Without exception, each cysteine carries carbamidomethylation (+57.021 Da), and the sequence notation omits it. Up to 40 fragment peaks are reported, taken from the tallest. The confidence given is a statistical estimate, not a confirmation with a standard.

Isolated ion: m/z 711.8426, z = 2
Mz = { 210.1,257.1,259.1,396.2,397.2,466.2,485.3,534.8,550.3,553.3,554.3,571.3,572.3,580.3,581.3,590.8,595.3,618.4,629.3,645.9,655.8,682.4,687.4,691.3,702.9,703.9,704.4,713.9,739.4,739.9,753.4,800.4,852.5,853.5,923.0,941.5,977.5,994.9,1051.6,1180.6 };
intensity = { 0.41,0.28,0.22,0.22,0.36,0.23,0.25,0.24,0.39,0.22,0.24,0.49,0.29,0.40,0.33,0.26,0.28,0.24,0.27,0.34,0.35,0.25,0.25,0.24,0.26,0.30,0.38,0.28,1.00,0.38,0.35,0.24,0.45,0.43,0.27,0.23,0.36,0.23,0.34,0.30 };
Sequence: NQEQAIASYEAAK (confidence 99%)
Mods: none; Elemental formula: C60H95N17O23; Explained intensity: 30%; Source protein: Structural maintenance of chromosomes protein 6 (SMC6, Q12749); Observed mass: 1421.671 Da; Residues whose order the peaks leave open: N1-Q2, Q4-A5, A7-S8, Y9-K13
Fragment matches:
739.4 → y(7)
571.3 → b(5)
852.5 → y(8)
1051.6 → y(10)
581.3 → y(5)
1180.6 → y(11)
590.8 → y(11) 2+
702.9 → precursor-H2O 2+
554.3 → b(5)-NH3
553.3 → b(5)-H2O

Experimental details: The sample was obtained from Saccharomyces cerevisiae. Conditions of this sample: strain: BY4741; material: isolated vacuoles; genotype: vps35 deletion; time: stationary phase. The proteins were cleaved with trypsin. Fragment m/z values are accurate only to about 0.5.